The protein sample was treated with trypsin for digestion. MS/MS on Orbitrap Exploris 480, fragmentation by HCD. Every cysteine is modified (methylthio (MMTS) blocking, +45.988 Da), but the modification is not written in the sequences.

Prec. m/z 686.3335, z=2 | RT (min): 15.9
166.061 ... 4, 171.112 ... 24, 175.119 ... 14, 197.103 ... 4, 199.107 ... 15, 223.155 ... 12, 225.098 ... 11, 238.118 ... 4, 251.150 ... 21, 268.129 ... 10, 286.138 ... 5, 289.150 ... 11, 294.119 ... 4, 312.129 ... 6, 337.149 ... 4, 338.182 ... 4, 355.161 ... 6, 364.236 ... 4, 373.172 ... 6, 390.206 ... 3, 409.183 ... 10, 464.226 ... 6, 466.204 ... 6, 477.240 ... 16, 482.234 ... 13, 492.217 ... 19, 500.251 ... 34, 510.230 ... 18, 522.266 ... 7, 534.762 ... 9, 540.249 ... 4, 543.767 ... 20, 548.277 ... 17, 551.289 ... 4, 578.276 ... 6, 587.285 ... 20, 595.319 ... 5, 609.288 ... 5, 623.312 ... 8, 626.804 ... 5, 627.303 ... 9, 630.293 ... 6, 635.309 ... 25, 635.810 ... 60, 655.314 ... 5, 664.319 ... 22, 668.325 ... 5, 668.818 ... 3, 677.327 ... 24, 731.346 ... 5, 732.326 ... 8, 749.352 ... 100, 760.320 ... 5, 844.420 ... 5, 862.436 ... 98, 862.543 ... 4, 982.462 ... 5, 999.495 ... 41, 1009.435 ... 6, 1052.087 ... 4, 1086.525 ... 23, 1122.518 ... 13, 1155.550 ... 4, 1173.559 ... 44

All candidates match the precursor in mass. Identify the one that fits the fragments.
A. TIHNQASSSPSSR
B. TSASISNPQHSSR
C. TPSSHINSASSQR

TPSSHINSASSQR, choice C. Match counts for b and y ions: 2 for A, 2 for B and 20 for C.

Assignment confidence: 99%
Annotation:
m/z 171.112: a2
m/z 175.119: y1
m/z 197.103: internal SH-CO
m/z 199.107: b2
m/z 223.155: internal HI-CO
m/z 225.098: internal SH
m/z 251.150: internal HI
m/z 268.129: b3-H2O
m/z 286.138: b3
m/z 294.119: internal SSH-H2O
m/z 312.129: internal SSH
m/z 338.182: internal SHI
m/z 355.161: b4-H2O
m/z 373.172: b4
m/z 390.206: y3
m/z 409.183: internal PSSH
m/z 477.240: y4
m/z 482.234: a5
m/z 492.217: b5-H2O
m/z 500.251: y9++
m/z 510.230: b5
m/z 522.266: internal PSSHI
m/z 534.762: y10-H2O++
m/z 543.767: y10++
m/z 548.277: y5
m/z 578.276: y11-H2O++
m/z 587.285: y11++
m/z 595.319: a6
m/z 623.312: b6
m/z 626.804: y12-H2O++
m/z 635.309: y6
m/z 635.810: y12++
m/z 677.327: precursor-H2O++
m/z 731.346: y7-H2O
m/z 732.326: y7-NH3
m/z 749.352: y7
m/z 844.420: y8-H2O
m/z 862.436: y8
m/z 982.462: b10
m/z 999.495: y9
m/z 1086.525: y10
m/z 1155.550: y11-H2O
m/z 1173.559: y11